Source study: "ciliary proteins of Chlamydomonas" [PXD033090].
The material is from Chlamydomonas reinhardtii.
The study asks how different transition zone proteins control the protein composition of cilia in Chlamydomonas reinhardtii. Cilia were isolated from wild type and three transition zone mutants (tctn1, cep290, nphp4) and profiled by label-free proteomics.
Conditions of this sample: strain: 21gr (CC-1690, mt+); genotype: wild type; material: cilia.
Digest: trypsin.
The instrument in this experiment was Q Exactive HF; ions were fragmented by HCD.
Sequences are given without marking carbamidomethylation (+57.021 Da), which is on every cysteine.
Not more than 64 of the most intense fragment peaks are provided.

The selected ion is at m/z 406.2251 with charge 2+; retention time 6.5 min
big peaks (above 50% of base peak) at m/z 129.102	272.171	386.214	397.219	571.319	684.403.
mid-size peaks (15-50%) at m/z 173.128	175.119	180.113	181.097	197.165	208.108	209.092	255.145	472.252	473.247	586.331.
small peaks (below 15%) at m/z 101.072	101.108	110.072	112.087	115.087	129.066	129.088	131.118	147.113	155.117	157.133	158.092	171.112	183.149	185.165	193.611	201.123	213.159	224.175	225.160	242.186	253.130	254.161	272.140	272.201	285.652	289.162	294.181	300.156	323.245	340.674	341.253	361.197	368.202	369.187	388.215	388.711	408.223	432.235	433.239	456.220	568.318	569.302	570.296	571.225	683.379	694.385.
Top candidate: QPLSPNR (99%)
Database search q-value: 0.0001 | Measured neutral mass: 810.436 Da
Interpreted peaks: 175.119 [y1], 289.162 [y2], 386.214 [y3], 473.247 [y4], 586.331 [y5], 683.379 [y6], 158.092 [y1-NH3], 368.202 [y3-H2O], 369.187 [y3-NH3], 456.220 [y4-NH3], 568.318 [y5-H2O], 569.302 [y5-NH3], 208.108 [b2-H2O], 209.092 [b2-NH3], 408.223 [b4-H2O], 101.072 [a1], 397.219 [prec-H2O 2+], 112.087 [R-NH3 immonium]
Looks chimeric with: KLVAEPR (2+, m/z 406.75): 242.186 [b2], 272.171 [y2], 341.253 [b3], 472.252 [y4], 571.319 [y5], 684.403 [y6]